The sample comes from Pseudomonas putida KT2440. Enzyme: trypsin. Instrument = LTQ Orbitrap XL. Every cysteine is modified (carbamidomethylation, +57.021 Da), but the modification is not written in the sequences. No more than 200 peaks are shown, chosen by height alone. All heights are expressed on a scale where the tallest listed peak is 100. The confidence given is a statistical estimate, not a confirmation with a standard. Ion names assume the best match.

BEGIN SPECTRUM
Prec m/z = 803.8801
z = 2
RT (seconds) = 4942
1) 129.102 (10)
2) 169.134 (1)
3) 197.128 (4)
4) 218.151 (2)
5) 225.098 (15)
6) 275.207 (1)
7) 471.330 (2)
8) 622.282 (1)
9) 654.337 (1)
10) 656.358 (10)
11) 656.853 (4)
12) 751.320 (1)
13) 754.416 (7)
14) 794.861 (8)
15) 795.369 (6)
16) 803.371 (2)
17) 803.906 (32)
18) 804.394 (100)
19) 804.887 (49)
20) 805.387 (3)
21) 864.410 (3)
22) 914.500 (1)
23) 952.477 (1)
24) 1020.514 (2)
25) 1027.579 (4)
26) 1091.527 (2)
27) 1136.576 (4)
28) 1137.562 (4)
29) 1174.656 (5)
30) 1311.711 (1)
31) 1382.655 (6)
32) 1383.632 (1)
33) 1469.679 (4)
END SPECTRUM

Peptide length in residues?
The peptide has 15 residues.

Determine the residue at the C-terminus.
Lysine, written K.

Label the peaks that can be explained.
218.151 y2 +AK
622.282 y6
751.320 y7 +E
864.410 y8 +L
1020.514 y10 +GV
1091.527 y11 +A
1382.655 y13 +YQ
1469.679 y14 +S
225.098 b2 +HS
129.102 y1-18
794.861 precursor-18^2
795.369 precursor-18^2 isotope

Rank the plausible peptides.
HSYQAGVLEGSEMAK 0.99

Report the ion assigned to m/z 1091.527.
Ion: y11. m/z: 1091.527. Corresponds to the last 11 residues (AGVLEGSEMAK), charge 1+.

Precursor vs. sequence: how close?
Compared with the calculated m/z (803.8801), the error amounts to 0.0 ppm.

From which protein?
Poly(3-hydroxyalkanoate) polymerase 1 (phaA, Q88D25), residues 350 to 364.

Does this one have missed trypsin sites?
Count: 0.